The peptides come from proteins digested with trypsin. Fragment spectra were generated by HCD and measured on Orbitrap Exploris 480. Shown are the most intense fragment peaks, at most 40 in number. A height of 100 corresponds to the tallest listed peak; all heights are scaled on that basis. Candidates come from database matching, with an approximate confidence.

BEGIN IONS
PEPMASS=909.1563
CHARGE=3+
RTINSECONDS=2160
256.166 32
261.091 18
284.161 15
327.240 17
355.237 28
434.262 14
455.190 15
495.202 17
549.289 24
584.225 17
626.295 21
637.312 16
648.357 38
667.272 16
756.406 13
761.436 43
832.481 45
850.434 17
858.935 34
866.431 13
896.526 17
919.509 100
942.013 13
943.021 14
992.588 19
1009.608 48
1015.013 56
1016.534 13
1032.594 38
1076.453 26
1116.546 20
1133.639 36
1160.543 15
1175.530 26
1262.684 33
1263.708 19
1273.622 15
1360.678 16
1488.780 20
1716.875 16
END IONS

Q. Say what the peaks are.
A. b3 (256.166); a4 (327.240); b4 (355.237); y4 (434.262); internal-PNNE (455.190); y5 (549.289); y6 (648.357); y7 (761.436); y8 (832.481); y16-NH3++ (850.434); y16++ (858.935); b9 (896.526); y9 (919.509); b10-NH3 (992.588); b10 (1009.608); y10 (1032.594); y11 (1133.639); y12 (1262.684); y16 (1716.875)

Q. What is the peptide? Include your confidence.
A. LAAVLNTVNLPNNEETLSAIVDTSVK
Confidence in the match: firm